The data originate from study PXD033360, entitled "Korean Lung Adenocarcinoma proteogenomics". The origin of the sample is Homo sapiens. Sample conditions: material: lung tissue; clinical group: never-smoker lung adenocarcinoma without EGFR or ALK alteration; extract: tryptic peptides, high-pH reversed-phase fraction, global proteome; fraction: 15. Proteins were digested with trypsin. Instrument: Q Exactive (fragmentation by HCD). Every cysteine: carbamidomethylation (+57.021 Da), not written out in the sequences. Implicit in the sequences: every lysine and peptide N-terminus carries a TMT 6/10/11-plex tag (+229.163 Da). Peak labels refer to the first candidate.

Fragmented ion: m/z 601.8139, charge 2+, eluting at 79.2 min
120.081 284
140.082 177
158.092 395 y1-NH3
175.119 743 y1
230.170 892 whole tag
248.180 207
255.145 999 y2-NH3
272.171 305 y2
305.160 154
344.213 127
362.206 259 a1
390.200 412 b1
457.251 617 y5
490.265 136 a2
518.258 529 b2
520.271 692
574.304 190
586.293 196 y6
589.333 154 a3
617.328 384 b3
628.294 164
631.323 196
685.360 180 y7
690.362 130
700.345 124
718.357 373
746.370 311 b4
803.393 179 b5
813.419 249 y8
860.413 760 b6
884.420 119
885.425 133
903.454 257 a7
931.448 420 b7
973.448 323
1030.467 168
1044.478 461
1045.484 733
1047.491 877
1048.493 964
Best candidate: CQVEGGAPR 0.99
PTMs: only the fixed ones
Molecular formula: C46[13C]4H84N15[15N]O16S
Intensity explained: 56%
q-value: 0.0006
Protein: Intercellular adhesion molecule 1 (ICAM1, P05362)
Protein's organism: Homo sapiens
Order not shown by the fragments: none